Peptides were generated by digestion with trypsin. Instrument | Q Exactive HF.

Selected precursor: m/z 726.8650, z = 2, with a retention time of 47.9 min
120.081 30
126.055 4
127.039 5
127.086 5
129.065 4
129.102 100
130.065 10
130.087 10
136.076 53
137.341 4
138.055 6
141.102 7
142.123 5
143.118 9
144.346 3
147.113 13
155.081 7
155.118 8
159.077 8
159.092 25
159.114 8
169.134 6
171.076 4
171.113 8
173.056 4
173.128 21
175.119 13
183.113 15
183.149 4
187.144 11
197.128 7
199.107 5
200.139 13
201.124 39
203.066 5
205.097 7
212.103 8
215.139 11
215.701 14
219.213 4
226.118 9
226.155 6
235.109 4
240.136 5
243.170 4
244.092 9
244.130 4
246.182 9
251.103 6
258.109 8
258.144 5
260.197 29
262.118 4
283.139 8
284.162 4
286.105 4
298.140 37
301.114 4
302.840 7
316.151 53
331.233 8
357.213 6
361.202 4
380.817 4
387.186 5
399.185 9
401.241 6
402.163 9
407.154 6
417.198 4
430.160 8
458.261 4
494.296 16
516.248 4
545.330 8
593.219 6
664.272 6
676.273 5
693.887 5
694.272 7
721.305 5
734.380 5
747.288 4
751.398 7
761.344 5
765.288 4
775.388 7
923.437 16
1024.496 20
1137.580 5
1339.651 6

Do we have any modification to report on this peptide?
No, none.

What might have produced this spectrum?
LSDLTGDQEYAKL 99%

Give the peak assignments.
316.151 b3; 136.076 imm Y; 201.124 b2; 298.140 b3-H2O; 260.197 y2; 173.128 a2; 1024.496 y9; 494.296 y4; 183.113 b2-H2O; 402.163 int(TGDQ); 430.160 int(GDQE); 331.233 y3; 751.398 y6; 1137.580 y10; 387.186 int(DLTG); 417.198 int(SDLT); 243.170 y2-NH3; 301.114 int(GDQ)

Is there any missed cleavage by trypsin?
Total missed: 1 (after K12).